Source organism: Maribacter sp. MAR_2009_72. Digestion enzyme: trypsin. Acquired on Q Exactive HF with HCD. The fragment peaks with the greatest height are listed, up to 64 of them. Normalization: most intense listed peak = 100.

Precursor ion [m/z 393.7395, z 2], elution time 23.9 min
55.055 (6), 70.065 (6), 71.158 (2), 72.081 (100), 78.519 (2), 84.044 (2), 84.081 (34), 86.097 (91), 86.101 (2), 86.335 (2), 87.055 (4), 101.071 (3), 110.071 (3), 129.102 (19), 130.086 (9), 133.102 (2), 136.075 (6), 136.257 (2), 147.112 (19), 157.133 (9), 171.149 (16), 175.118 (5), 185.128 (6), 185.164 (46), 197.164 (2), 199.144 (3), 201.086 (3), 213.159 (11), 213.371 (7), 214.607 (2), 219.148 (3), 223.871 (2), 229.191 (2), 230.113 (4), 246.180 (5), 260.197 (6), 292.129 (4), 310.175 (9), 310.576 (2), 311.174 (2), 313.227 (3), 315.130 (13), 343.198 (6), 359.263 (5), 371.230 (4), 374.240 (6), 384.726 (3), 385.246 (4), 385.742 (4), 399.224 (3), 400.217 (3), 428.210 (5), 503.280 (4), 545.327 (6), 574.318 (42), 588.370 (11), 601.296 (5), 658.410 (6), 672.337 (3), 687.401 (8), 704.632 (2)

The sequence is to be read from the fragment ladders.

The precursor at m/z 393.7395 with charge 2+ has a neutral mass of 785.464 Da.

Beginning at water plus a proton (19.018), read the y ions from the C-terminus:
y1 147.112: +128.094 = K
y2 260.197: +113.085 = L/I
y3 374.240: +114.043 = N
y4 503.280: +129.040 = E
y5 574.318: +71.038 = A
y6 687.401: +113.083 = L/I
Mass difference, last y ion to MH+: 99.07 = V

For the matched peptide, VLAENLK, the calculated mass is 785.465 Da. The mass differences alone cannot distinguish L from I.

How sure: 99%
Fragment ions: 72.08 is V immonium; 86.10 is L/I immonium; 185.16 is a2; 574.32 is y5; 84.08 is K-NH3 immonium; 129.10 is y1-H2O; 147.11 is y1; 315.13 is internal AEN; 213.16 is b2; 130.09 is y1-NH3; 157.13 is internal LA-CO; 687.40 is y6; 374.24 is y3; 185.13 is internal LA; 260.20 is y2; 428.21 is internal LAEN; 87.06 is N immonium; 503.28 is y4; 201.09 is internal AE; 84.04 is E-H2O immonium